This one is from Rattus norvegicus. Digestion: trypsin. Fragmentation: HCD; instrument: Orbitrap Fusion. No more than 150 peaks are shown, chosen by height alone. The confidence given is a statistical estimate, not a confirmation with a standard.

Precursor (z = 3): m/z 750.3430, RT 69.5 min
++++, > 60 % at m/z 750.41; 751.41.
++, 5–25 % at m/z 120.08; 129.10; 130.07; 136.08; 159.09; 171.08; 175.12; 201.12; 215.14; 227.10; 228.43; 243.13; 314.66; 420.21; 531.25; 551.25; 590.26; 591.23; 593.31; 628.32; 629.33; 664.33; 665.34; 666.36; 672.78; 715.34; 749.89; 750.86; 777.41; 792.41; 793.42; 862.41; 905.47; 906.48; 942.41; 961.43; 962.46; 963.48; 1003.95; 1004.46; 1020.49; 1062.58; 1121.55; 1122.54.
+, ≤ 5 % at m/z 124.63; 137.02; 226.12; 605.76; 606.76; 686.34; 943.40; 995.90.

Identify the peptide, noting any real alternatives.
LESDSHC(+57.02)LWTDQILMGSEK
Assignment confidence: 99%
Competing matches: none in contention

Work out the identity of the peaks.
664.33 -> y6; 551.25 -> y5; 159.09 -> imm W; 215.14 -> a2; 1004.46 -> y17^2+ isotope; 130.07 -> y2-NH3^2+; 1020.49 -> y9; 420.21 -> y4; 942.41 -> b8; 243.13 -> b2; 672.78 -> b11^2+; 1003.95 -> y17^2+; 905.47 -> y8; 129.10 -> y1-H2O; 777.41 -> y7; 1121.55 -> y10; 906.48 -> y8 isotope

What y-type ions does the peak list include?
y4, y5, y6, y7, y8, y9, y10 and y17.

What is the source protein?
Metalloproteinase inhibitor 1 (Timp1, P30120), residues 162 to 180 (shared; other genes: 1).

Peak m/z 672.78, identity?
The signal at m/z 672.78 is annotated b11^2+: the first 11 residues (LESDSHCLWTD), charge 2+.